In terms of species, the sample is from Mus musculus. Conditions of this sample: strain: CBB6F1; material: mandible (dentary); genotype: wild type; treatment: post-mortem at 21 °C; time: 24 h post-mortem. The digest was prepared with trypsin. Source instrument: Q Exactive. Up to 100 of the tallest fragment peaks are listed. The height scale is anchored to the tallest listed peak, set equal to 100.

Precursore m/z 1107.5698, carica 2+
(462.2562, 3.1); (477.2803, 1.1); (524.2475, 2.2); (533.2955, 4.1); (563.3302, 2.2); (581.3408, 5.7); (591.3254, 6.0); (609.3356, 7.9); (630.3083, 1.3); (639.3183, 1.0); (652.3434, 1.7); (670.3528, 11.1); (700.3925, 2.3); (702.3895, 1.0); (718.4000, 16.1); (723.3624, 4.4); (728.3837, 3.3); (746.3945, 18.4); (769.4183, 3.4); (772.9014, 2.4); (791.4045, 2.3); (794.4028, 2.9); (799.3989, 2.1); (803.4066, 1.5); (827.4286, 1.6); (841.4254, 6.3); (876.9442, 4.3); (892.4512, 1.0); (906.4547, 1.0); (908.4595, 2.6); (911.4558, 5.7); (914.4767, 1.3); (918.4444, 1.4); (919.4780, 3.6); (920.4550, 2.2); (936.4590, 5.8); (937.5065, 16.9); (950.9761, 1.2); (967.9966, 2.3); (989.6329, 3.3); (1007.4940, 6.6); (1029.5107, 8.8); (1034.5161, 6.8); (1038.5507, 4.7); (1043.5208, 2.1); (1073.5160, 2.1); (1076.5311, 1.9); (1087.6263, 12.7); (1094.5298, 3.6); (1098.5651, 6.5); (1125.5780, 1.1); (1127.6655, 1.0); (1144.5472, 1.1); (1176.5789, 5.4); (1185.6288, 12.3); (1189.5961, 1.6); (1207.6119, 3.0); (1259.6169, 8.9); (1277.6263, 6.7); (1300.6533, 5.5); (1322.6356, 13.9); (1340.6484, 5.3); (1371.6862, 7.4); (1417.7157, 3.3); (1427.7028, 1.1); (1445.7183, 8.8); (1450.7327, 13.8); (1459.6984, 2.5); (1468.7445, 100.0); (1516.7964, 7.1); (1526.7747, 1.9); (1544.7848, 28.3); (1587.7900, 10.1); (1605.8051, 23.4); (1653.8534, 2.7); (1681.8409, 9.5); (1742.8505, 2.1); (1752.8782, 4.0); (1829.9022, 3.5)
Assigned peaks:
m/z 462.2562: y4
m/z 533.2955: y5 +A
m/z 670.3528: y6 +H
m/z 769.4183: y7 +V
m/z 937.5065: y9 +PA
m/z 1038.5507: y10 +T
m/z 1185.6288: y11 +F
m/z 1300.6533: y12 +D
m/z 1371.6862: y13 +A
m/z 1468.7445: y14 +P
m/z 1605.8051: y15 +H
m/z 803.4066: y15++
m/z 1742.8505: y16 +H
m/z 1829.9022: y17 +S
m/z 950.9761: y18++ +A
m/z 609.3356: b6
m/z 746.3945: b7 +H
m/z 914.4767: b9 +PA
m/z 1029.5107: b10 +D
m/z 1176.5789: b11 +F
m/z 1277.6263: b12 +T
m/z 639.3183: b12++
m/z 1445.7183: b14 +PA
m/z 723.3624: b14++
m/z 1544.7848: b15 +V
m/z 772.9014: b15++
m/z 1681.8409: b16 +H
m/z 841.4254: b16++
m/z 1752.8782: b17 +A
m/z 876.9442: b17++
m/z 920.4550: b18++ +S
m/z 1034.5161: b20++ +LD
m/z 652.3434: y6-H2O
m/z 1450.7327: y14-H2O
m/z 1587.7900: y15-H2O
m/z 794.4028: y15-H2O++
m/z 906.4547: y17-H2O++
m/z 591.3254: b6-H2O
m/z 728.3837: b7-H2O
m/z 1259.6169: b12-H2O
m/z 630.3083: b12-H2O++
m/z 1427.7028: b14-H2O
m/z 1526.7747: b15-H2O
m/z 911.4558: b18-H2O++
m/z 967.9966: b19-H2O++
m/z 581.3408: a6
m/z 718.4000: a7
m/z 1417.7157: a14
m/z 1516.7964: a15
m/z 1653.8534: a16
m/z 1098.5651: precursor-H2O++
Rank 1: VTLASHHPADFTPAVHASLDK
Match confidence: very strong, 99%
Other possibilities: none
Modified residues: none | Monoisotopic mass: 2213.1229 Da | Precursor mass error: +1.0 ppm | Explained intensity: 83% | Cleavages seen: 16 of 20 | Observed mass: 2213.125 Da | Cleavage: one end was not made by the enzyme | Residues whose order the peaks leave open: V1-L3, P13-A14, L19-D20